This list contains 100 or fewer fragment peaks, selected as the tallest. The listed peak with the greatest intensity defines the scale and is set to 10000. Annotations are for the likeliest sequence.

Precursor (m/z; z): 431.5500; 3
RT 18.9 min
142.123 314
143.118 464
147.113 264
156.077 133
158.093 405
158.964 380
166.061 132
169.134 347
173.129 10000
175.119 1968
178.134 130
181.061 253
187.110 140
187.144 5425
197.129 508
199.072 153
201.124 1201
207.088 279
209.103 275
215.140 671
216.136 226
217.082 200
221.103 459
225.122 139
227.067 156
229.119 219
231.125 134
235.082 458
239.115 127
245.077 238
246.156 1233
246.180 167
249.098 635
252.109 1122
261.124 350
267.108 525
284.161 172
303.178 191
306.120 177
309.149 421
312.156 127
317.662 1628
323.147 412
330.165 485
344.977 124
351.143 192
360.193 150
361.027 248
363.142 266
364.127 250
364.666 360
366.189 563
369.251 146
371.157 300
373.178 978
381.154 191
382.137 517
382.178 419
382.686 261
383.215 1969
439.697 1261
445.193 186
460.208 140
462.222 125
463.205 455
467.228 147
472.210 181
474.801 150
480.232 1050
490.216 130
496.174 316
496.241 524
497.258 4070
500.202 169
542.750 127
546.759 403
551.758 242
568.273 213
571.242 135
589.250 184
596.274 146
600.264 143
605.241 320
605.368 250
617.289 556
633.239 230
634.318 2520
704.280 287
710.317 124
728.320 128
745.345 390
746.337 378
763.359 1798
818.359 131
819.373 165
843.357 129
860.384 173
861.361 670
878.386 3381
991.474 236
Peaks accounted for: [(158.09, "y1-NH3"), (173.13, "a2"), (175.12, "y1"), (187.14, "LT-CO internal"), (197.13, "LT-H2O internal"), (201.12, "b2"), (209.10, "HA internal"), (215.14, "LT internal"), (217.08, "DE-CO internal"), (227.07, "DE-H2O internal"), (229.12, "LD internal"), (239.12, "EH-CO internal"), (245.08, "DE internal"), (246.16, "y2"), (249.10, "EH-H2O internal"), (252.11, "HN internal"), (267.11, "EH internal"), (284.16, "b3-H2O"), (309.15, "y5-NH3++"), (312.16, "TLD-H2O internal"), (317.66, "y5++"), (323.15, "NHA internal"), (330.17, "TLD internal"), (363.14, "EHN-H2O internal"), (364.13, "DEH-H2O internal"), (366.19, "y3-NH3"), (373.18, "y6-H2O++"), (381.15, "EHN internal"), (382.14, "DEH internal"), (383.22, "y3"), (439.70, "y7++"), (460.21, "HNHA internal"), (480.23, "y4-NH3"), (496.24, "y8++"), (497.26, "y4"), (546.76, "y9++"), (617.29, "y5-NH3"), (634.32, "y5"), (745.35, "y6-H2O"), (746.34, "y6-NH3"), (763.36, "y6"), (860.38, "y7-H2O"), (861.36, "y7-NH3"), (878.39, "y7"), (991.47, "y8")]
Sequence: SLTLDEHNHAR [99%]
Modifications: none
Monoisotopic mass: 1291.6269 Da
Error: +1.0 ppm
Intensity explained: 80%
Backbone bonds with an ion: 9 of 10
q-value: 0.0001
Source protein: 2-oxoglutarate reductase (MMYC01_200719, A0A175WFT1)
Residues: 390-400
Protein's organism: Madurella mycetomatis
Neutral mass: 1291.628 Da

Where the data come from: organism=Madurella mycetomatis. The sample: strain: MM55; material: mycelia; treatment: iron limitation; time: 7 days; medium: iron-deplete yeast nitrogen base with glucose and glutamine, pH 6.5; extract: SDS lysate, FASP tryptic digest. The digest was prepared with trypsin. Mass spectrometer Q Exactive, fragmentation HCD.